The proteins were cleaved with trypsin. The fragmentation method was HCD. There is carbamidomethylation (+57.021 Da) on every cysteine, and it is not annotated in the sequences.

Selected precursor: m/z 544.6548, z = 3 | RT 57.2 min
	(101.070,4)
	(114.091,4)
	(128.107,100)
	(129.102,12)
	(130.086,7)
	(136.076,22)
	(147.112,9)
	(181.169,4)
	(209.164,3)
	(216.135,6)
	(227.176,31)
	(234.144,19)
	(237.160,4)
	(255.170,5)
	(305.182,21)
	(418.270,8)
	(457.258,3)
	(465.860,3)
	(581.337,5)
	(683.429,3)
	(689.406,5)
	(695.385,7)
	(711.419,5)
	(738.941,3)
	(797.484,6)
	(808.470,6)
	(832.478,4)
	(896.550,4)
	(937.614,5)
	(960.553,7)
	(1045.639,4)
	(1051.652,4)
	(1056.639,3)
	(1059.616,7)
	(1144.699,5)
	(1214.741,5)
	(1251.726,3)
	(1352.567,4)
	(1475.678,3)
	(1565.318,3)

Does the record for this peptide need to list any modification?
Modified: yes (acetylation on the N-terminus).

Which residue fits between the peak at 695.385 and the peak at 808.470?
Gap 113.085: leucine or isoleucine (L/I), residue mass 113.084.

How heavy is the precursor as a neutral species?
Take the m/z, subtract 1.00728, multiply what remains by 3, and you get 1630.943 Da.

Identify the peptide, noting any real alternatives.
[Acetyl]-LVQTRAILNYIASK
Assignment confidence: very high, 99%

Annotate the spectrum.
  101.070 Imm-Q
  128.107 a1+
  129.102 y1-H2O+
  130.086 y1-NH3+
  136.076 Imm-Y
  147.112 y1+
  216.135 y2-H2O+
  227.176 a2+
  234.144 y2+
  237.160 b2-H2O+
  255.170 b2+
  305.182 y3+
  418.270 y4+
  457.258 internal QTRA
  581.337 y5+
  683.429 a6+
  689.406 y12++
  695.385 y6+
  711.419 b6+
  738.941 y13++
  808.470 y7+
  1051.652 b9+

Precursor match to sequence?
A theoretical m/z of 544.6542 puts the error at +1.2 ppm.